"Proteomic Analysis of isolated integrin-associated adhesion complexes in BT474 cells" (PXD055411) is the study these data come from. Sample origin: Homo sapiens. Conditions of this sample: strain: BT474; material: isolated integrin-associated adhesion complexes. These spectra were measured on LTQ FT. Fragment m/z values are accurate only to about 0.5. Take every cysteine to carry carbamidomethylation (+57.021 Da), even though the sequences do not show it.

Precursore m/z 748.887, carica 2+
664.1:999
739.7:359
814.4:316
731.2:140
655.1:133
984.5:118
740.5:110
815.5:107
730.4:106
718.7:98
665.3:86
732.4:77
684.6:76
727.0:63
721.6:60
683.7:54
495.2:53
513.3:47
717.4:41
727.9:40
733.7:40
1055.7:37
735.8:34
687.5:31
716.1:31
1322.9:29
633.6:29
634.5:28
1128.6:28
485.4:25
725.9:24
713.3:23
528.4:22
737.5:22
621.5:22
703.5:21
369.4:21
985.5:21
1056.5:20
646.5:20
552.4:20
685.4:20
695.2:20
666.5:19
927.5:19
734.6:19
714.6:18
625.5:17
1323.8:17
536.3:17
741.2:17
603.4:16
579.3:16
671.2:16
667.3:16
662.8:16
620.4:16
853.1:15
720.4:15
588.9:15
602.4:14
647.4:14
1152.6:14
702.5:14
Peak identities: a6 = 485.4, y10++ = 528.4, y13-H2O++ = 655.1, y13++ = 664.1, y6 = 717.4, precursor-H2O++ = 739.7, y7 = 814.4, y7 13C = 815.5, y9 or b11 = 984.5, y10 = 1055.7, y10 13C = 1056.5, b12 = 1128.6
Putative IDs:
1. GLP(ox)GTAGLPGM(ox)K(ox)GHR (high)
2. GLP(ox)GTAGLP(ox)GMK(ox)GHR (very low)
The peaks do not settle the modification site.
Chemical formula: C62H105N21O20S
From protein: Collagen alpha-1(I) chain (COL1A1, P02452)